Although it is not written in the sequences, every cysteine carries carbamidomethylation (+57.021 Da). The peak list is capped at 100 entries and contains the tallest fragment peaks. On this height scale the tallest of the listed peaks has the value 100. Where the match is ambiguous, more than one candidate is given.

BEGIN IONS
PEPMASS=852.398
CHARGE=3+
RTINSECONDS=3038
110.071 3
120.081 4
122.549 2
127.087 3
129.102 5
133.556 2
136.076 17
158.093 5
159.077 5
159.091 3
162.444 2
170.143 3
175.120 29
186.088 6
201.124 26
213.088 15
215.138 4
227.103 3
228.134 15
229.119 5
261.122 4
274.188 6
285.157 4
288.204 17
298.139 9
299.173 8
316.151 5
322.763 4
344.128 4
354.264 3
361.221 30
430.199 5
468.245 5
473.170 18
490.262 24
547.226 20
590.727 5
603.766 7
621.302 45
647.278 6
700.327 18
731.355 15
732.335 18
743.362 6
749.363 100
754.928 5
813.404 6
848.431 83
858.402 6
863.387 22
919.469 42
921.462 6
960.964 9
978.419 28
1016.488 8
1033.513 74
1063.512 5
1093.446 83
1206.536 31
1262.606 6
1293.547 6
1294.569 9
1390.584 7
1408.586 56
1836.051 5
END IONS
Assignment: DALRDEYDDLSDLNAVQMESVR via the M+1 peak
Match confidence: good, 90%
Lower-ranked matches: nothing close
Modified residues: none; Bond coverage: 16 of 21; Protein: Membrane-associated progesterone receptor component 2 (PGRMC2, O15173); Location: 163-184; Stretches of unproven order: D1-E6
Matched peaks: 136.08 imm(Y); 158.09 y1-NH3; 159.08 a2; 175.12 y1; 186.09 internal NA; 201.12 internal LS; 228.13 internal LN; 229.12 internal DL; 274.19 y2; 285.16 internal NAV; 298.14 internal DLS-H2O; 299.17 internal LNA; 316.15 internal DLS; 361.22 y3; 490.26 y4; 547.23 b9^2+; 603.77 b10^2+; 621.30 y5; 647.28 b11^2+; 700.33 b6; 731.36 y6-H2O; 732.34 y6-NH3; 749.36 y6; 848.43 y7; 863.39 b7; 919.47 y8; 978.42 b8; 1016.49 y9-NH3; 1033.51 y9; 1093.45 b9; 1206.54 b10; 1390.58 b12-H2O; 1408.59 b12

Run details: The specimen is from Homo sapiens. Proteolysis was carried out with trypsin. Fragmentation: HCD.